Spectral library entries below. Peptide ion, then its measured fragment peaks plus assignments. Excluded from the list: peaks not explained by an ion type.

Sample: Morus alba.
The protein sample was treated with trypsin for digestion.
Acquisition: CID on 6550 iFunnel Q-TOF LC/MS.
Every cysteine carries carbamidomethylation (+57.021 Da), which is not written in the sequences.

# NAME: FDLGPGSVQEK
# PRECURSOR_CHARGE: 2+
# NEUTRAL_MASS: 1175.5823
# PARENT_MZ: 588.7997
#m/e|Relative|ion
72.082|0.18|V immonium
86.098|0.29|L/I immonium
120.079|1.00|F immonium
147.113|0.09|y1
263.101|0.27|b2
276.151|0.16|y2
372.697|0.20|y7^2
387.184|0.10|y3-NH3
579.794|0.24|precursor-H2O^2
580.286|0.11|precursor-NH3^2
744.383|0.34|y7
801.409|0.43|y8
914.495|0.11|y9
1012.504|0.14|y10-NH3
Chance of being right: 99%

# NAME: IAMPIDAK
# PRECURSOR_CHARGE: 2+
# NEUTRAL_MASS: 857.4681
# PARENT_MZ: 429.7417
#m/e|Relative|ion
70.064|0.06|P immonium
86.096|1.00|L/I immonium
104.053|0.23|M immonium
130.085|0.05|y1-NH3
147.112|0.08|y1
157.131|0.21|a2
185.127|0.42|b2
218.151|0.04|y2
272.163|0.05|y5^2
316.167|0.10|b3
337.677|0.09|y6^2
420.743|0.08|precursor-H2O^2
421.224|0.05|precursor-NH3^2
446.263|0.06|y4
543.309|0.44|y5
674.352|0.46|y6
745.385|0.21|y7
Chance of being right: 99%

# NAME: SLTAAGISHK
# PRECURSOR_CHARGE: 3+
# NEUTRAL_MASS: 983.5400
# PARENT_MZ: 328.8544
#m/e|Relative|ion
60.044|0.22|a1
86.096|0.53|L/I immonium
129.100|0.09|y1-H2O
143.079|0.06|internal AA
145.096|0.14|internal TA-CO
147.111|0.06|y1
173.090|0.40|internal TA
173.127|1.00|a2
201.122|0.28|b2
215.137|0.34|internal LT
225.097|0.08|internal SH
306.675|0.10|y6^2
322.854|0.35|precursor-H2O^3
323.186|0.38|precursor-H2O^3 isotope
371.201|0.12|y3
392.717|0.77|y8^2
440.249|0.09|y9-H2O^2
449.257|0.07|y9^2
541.313|0.08|y5
612.345|0.20|y6
683.375|0.15|y7
Chance of being right: 99%